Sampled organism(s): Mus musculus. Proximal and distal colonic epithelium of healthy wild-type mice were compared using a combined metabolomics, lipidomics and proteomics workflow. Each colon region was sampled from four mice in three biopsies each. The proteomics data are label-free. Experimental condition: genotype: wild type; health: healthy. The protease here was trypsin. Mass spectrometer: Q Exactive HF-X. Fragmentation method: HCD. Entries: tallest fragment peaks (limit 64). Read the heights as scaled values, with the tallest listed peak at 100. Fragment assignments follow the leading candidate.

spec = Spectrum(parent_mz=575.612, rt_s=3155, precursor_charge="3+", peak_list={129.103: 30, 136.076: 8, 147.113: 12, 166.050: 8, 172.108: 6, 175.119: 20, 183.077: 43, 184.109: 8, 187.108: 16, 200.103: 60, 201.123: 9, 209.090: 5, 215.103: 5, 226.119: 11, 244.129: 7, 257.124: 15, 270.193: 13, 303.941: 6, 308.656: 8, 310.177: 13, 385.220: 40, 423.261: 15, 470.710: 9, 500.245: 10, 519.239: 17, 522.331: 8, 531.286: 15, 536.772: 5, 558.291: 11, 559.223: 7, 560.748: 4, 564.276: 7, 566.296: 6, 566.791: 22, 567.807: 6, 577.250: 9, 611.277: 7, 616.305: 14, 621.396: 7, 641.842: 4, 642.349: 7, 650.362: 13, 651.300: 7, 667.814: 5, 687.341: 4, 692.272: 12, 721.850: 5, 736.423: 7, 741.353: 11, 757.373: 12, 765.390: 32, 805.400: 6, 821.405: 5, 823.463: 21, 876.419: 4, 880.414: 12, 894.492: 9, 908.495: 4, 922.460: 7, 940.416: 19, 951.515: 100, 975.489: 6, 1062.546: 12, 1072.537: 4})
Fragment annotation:
y1 175.12
y5 577.25
y6 692.27
y9²⁺ 560.75
y10²⁺ 611.28
y11²⁺ 667.81
y12²⁺ 741.35
y13²⁺ 805.40
b2 244.13
b2-H2O 226.12
Proposed sequence: DKFLTWNKN[Deamidated]GC[Carbamidomethyl]ANR
Chance of being right: 85%
Close rivals: none
Calculated mass: 1723.8100 Da; Matched intensity: 11%; Cleavages seen: 8 of 13; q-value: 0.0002; Species: Mus musculus; Residues whose order the peaks leave open: W6-K8, G10-N13